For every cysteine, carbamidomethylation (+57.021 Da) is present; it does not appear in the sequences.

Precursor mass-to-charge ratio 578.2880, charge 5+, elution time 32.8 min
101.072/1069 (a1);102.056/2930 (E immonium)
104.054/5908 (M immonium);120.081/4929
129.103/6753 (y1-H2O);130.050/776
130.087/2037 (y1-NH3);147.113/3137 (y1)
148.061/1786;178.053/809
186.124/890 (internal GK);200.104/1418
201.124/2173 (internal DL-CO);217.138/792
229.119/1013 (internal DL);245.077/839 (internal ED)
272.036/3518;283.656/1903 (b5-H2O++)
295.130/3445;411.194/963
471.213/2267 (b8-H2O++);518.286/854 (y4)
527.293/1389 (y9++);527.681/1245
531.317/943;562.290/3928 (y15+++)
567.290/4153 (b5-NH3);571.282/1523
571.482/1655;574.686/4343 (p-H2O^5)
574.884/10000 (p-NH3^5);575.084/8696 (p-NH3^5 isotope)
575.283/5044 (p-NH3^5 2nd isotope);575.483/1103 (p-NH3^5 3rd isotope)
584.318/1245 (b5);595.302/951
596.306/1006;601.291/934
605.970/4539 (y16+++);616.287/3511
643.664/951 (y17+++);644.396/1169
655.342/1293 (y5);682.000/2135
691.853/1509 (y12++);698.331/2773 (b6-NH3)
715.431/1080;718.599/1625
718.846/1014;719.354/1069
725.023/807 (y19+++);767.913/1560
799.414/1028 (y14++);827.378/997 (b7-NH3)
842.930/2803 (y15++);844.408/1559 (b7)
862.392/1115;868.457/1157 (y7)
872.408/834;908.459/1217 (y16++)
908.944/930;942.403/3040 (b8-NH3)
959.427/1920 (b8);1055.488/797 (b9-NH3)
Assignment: QLRADMEDLMSSKDDVGKNVHELEK (99%)
Chemical formula: C119H199N35O44S2 | Calculated mass: 2886.3852 Da | Explained intensity: 70% | Bond coverage: 13 of 24 | Protein: Myosin-10 (MYH10, P35580) | Protein positions: 1508-1532 | Observed mass: 2886.404 Da | Order not shown by the fragments: Q1-D5, S12-K13, D14-V16, G17-K18, N19-V20, E22-E24

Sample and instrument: The specimen is from Homo sapiens. Proteolysis: trypsin. Fragmentation was carried out by HCD.